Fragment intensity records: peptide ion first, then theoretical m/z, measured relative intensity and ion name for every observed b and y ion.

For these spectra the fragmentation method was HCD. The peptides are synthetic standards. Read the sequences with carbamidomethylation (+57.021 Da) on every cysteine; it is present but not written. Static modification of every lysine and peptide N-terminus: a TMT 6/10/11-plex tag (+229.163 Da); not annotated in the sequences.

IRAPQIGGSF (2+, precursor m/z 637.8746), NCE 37
166.086;97 y1,
253.118;67 y2,
310.140;7 y3,
343.254;18 b1,
367.161;5 y4,
398.256;100 b5(2+),
454.798;34 b6(2+),
480.245;10 y5,
483.308;64 b7(2+),
499.355;34 b2,
511.819;79 b8(2+),
555.335;55 b9(2+),
570.393;18 b3,
667.445;18 b4,
705.357;26 y7,
776.394;5 y8,
795.504;81 b5,
908.588;25 b6,
932.495;23 y9,
965.609;25 b7,
1022.631;33 b8,
1109.663;11 b9

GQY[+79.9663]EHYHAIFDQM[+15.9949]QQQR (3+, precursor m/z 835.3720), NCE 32
175.119;13 y1,
287.192;3 b1,
303.178;5 y2,
415.250;3 b2,
431.236;4 y3,
462.694;55 b5(2+),
544.226;28 b6(2+),
559.295;9 y4,
612.755;100 b7(2+),
648.274;97 b8(2+),
658.280;2 b3,
704.816;44 b9(2+),
706.330;4 y5,
709.336;21 y11(2+),
778.350;14 b10(2+),
790.867;6 y12(2+),
834.389;21 y6,
835.864;47 b11(2+),
859.397;4 y13(2+),
899.893;8 b12(2+),
924.381;29 b5,
949.416;13 y7,
973.411;2 b13(2+),
1087.445;28 b6,
1096.484;25 y8,
1101.469;3 b15(2+),
1165.499;3 b16(2+),
1209.568;16 y9,
1280.605;20 y10,
1417.664;5 y11

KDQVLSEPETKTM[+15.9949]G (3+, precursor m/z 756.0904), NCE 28
351.731;62 b2(2+),
415.760;12 b3(2+),
465.295;25 b4(2+),
504.765;38 y7(2+),
521.837;50 b5(2+),
565.353;25 b6(2+),
629.874;100 b7(2+),
1008.523;25 y7

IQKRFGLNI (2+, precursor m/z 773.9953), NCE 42
246.145;10 y2,
343.254;100 b1,
471.313;61 b2,
492.840;41 b4(2+),
566.374;9 b5(2+),
594.885;25 b6(2+),
651.427;32 b7(2+),
708.448;58 b8(2+),
719.420;18 y6,
828.571;12 b3,
1076.678;13 y7,
1204.736;36 y8